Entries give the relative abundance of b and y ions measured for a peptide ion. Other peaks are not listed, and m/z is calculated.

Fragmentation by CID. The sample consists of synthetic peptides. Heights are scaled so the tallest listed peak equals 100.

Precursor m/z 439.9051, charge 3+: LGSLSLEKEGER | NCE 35
152.5844  1 (y2^2)
171.1128  100 (b2)
175.1190  22 (y1)
181.0951  1 (y3^2)
245.6164  6 (y4^2)
258.1448  31 (b3)
304.1616  6 (y2)
371.2289  24 (b4)
414.7449  6 (b8^2)
430.7273  65 (y7^2)
458.2609  8 (b5)
479.2662  13 (b9^2)
490.2256  61 (y4)
507.7769  3 (b10^2)
530.7853  75 (y9^2)
571.3450  6 (b6)
572.2982  9 (b11^2)
618.3206  25 (y5)
700.3876  11 (b7)
747.3632  10 (y6)
828.4825  4 (b8)
860.4472  2 (y7)
947.4792  3 (y8)
957.5251  1 (b9)
1014.5466  1 (b10)
1060.5634  1 (y9)

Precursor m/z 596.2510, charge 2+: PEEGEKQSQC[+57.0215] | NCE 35
179.0485  35 (y1)
227.1026  63 (b2)
307.1071  12 (y2)
356.1452  38 (b3)
394.1391  19 (y3)
507.2303  47 (b9^2)
522.1977  59 (y4)
542.2093  74 (b5)
547.7245  16 (y9^2)
650.2927  71 (y5)
670.3043  55 (b6)
779.3352  4 (y6)
798.3629  33 (b7)
836.3567  71 (y7)
885.3948  27 (b8)
965.3993  69 (y8)
1013.4534  100 (b9)

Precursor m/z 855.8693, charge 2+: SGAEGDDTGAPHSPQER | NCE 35
304.1616  2 (y2)
345.1405  4 (b4)
402.1619  1 (b5)
432.2201  3 (y3)
461.2305  1 (y8^2)
489.7412  1 (y9^2)
517.1889  12 (b6)
529.2729  98 (y4)
540.2651  11 (y10^2)
548.2205  1 (b12^2)
597.7785  9 (y11^2)
616.3049  79 (y5)
632.2158  23 (b7)
640.2629  1 (b14^2)
655.2920  4 (y12^2)
683.8027  38 (y13^2)
704.2922  1 (b15^2)
733.2635  6 (b8)
748.3240  14 (y14^2)
753.3638  15 (y6)
783.8426  14 (y15^2)
790.2850  14 (b9)
812.3533  2 (y16^2)
850.4166  100 (y7)
861.3221  5 (b10)
921.4537  20 (y8)
958.3748  1 (b11)
978.4752  43 (y9)
1079.5228  77 (y10)
1095.4337  54 (b12)
1182.4658  68 (b13)
1194.5498  30 (y11)
1279.5186  1 (b14)
1309.5768  4 (y12)
1366.5981  9 (y13)
1407.5771  2 (b15)
1495.6407  1 (y14)
1536.6198  11 (b16)

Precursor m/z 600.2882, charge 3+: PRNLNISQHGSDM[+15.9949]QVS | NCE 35
205.1183  1 (y2)
241.1477  1 (b4^2)
254.1611  1 (b2)
298.1692  1 (b5^2)
333.1768  1 (y3)
354.7112  1 (b6^2)
368.2041  1 (b3)
398.2272  1 (b7^2)
438.6794  1 (y8^2)
462.2565  1 (b8^2)
480.2122  1 (y4)
481.2881  1 (b4)
502.7087  1 (y9^2)
530.7859  1 (b9^2)
546.2247  1 (y10^2)
595.2392  1 (y5)
595.3311  1 (b5)
660.3262  3 (b12^2)
682.2712  1 (y6)
708.4152  1 (b6)
716.3303  1 (y13^2)
733.8439  9 (b13^2)
739.2927  1 (y7)
773.3517  1 (y14^2)
795.4471  1 (b7)
797.8732  100 (b14^2)
847.4073  19 (b15^2)
851.4023  1 (y15^2)
876.3516  1 (y8)
923.5057  1 (b8)
1060.5647  1 (b9)
1091.4423  1 (y10)